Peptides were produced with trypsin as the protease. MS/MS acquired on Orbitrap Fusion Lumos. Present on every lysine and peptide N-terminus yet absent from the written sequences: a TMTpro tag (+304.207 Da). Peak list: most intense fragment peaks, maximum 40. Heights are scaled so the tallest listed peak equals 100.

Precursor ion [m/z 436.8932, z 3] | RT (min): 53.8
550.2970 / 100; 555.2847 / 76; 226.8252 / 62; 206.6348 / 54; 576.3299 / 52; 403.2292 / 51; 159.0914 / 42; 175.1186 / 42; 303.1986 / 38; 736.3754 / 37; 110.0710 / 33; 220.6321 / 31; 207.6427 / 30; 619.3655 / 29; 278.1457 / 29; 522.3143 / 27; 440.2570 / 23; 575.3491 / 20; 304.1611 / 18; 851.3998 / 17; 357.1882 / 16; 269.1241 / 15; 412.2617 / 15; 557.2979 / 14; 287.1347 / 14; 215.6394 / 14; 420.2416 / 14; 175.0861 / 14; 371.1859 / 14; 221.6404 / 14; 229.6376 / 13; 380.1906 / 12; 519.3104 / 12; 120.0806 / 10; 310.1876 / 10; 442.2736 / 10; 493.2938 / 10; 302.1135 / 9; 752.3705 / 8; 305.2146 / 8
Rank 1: HDW[Oxidation]FVER
ID confidence: 85%
Elemental formula: C54[13C]7H86N14[15N]2O16; Calculated mass: 1307.6583 Da; Error: -0.4 ppm; Matched intensity: 37%; Stretches of unproven order: none
Fragment matches: 550.2970 -> y4, 403.2292 -> y3, 159.0914 -> immonium W, 175.1186 -> y1, 110.0710 -> immonium H, 304.1611 -> y2, 557.2979 -> b2, 287.1347 -> y2-NH3, 371.1859 -> b3-H2O++, 221.6404 -> b1++, 380.1906 -> b3++, 120.0806 -> immonium F, 442.2736 -> b1, 752.3705 -> y5, 305.2146 -> tag ion